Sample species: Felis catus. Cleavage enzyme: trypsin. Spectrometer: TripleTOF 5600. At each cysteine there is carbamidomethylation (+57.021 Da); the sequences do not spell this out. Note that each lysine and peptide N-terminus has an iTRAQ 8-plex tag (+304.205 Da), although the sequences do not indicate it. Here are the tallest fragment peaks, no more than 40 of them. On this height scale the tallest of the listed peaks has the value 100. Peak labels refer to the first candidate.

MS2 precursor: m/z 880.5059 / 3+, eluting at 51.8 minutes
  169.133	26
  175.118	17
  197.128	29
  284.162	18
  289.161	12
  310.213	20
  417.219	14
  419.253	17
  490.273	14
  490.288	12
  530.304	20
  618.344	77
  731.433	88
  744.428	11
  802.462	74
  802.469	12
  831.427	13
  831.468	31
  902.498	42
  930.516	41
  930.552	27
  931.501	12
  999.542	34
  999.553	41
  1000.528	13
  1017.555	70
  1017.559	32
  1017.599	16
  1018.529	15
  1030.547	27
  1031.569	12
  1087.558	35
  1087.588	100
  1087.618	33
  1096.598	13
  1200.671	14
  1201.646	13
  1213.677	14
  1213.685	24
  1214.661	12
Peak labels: 175.12 -> y1; 289.16 -> y2; 417.22 -> y3; 530.30 -> y4; 744.43 -> y6; 831.47 -> y7; 902.50 -> y8; 1030.55 -> y10; 1087.59 -> y11; 1200.67 -> y12; 419.25 -> b1; 490.29 -> b2; 618.34 -> b3; 731.43 -> b4; 802.47 -> b5; 930.52 -> b6; 1017.56 -> b7; 1213.69 -> b9; 999.55 -> b7-H2O; 1000.53 -> b7-NH3; 1096.60 -> b8-H2O; 169.13 -> int(PV-CO); 197.13 -> int(PV); 310.21 -> int(PVL)
Best match: NAQIAQSPVLLLGGAASTLLQNR
Estimated confidence: 99%
PTMs: only the fixed ones; Elemental formula: C108[13C]7H199N34[15N]O35; Precursor mass error: -4.3 ppm; Protein match: 2-hydroxyacyl-CoA lyase 2 (ILVBL, A0ABI7ZVR3); Stretches of unproven order: P8-V9, G14-A15, T18-L19